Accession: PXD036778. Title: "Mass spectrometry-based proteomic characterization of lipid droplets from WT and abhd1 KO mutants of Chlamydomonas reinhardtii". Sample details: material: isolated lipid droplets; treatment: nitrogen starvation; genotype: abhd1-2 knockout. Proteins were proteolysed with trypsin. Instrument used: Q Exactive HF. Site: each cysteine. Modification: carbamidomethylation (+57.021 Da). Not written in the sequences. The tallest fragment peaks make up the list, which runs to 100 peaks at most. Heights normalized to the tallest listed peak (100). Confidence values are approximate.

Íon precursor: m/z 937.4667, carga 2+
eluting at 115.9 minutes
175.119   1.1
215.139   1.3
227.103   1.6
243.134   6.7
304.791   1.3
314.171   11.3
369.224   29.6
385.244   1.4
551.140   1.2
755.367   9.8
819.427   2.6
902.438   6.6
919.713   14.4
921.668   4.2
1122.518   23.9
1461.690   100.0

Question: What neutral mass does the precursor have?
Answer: 1872.919 Da, i.e. (m/z − 1.00728) × 2.

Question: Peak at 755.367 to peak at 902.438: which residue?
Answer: The gap equals 147.071 and corresponds to phenylalanine (F), which has a residue mass of 147.068.

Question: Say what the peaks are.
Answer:
y1: 175.119
y3: 369.224
y7: 755.367
y8: 902.438
y10: 1122.518
y13: 1461.690
b2: 243.134
b3: 314.171
a2: 215.139
int PE: 227.103

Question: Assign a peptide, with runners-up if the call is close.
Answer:
* LEAVPELGYFPSSDPPR [very strong, 99%]

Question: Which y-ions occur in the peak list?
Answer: y1, y3, y7, y8, y10 and y13.

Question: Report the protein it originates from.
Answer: Long-chain-fatty-acid--CoA ligase (CHLRE_03g182050v5, A8JH58), residues 444 to 460.